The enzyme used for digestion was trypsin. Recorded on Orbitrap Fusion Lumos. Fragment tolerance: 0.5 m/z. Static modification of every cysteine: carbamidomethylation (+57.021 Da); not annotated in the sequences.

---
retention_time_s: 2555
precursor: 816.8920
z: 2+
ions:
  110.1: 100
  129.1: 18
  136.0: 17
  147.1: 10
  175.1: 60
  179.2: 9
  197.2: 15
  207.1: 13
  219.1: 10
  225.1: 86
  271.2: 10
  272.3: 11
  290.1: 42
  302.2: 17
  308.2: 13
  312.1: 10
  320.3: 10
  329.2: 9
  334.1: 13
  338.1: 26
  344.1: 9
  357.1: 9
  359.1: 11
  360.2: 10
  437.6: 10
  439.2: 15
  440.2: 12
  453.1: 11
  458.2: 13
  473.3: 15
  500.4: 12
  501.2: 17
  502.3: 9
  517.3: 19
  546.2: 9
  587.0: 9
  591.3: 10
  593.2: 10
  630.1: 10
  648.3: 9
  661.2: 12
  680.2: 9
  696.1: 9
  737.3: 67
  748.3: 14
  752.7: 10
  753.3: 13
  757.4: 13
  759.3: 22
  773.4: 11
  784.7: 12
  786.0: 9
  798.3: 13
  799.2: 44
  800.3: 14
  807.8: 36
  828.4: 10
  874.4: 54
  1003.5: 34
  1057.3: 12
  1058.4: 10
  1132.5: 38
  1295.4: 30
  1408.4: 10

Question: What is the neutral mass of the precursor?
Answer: Take the m/z, subtract 1.00728, multiply what remains by 2, and you get 1631.769 Da.

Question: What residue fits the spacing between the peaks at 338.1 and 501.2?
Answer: Observed difference: 163.1. Matching residue: tyrosine (Y). Residue mass: 163.1.

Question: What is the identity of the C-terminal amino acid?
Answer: Arginine (R).

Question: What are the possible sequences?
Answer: HSLYEEHGYSAAIR (high)

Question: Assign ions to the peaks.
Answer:
ion	m/z
Y immonium	136.0
y1	175.1
a2	197.2
b2-H2O	207.1
b2	225.1
y2-NH3	271.2
b3	338.1
y3	359.1
a4	473.3
b4	501.2
y5	517.3
b5	630.1
y11++	648.3
y6	680.2
y7	737.3
y13++	748.3
b6	759.3
precursor-H2O++	807.8
y8	874.4
y9	1003.5
y10	1132.5
y11	1295.4

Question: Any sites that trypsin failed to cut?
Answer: None.

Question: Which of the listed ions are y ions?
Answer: y1, y3, y5, y6, y7, y8, y9, y10, y11 and y13.

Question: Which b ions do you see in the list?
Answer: b2, b3, b4, b5 and b6.

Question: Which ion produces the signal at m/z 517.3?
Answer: It is y5 at m/z 517.3: the last 5 residues (SAAIR), charge 1+.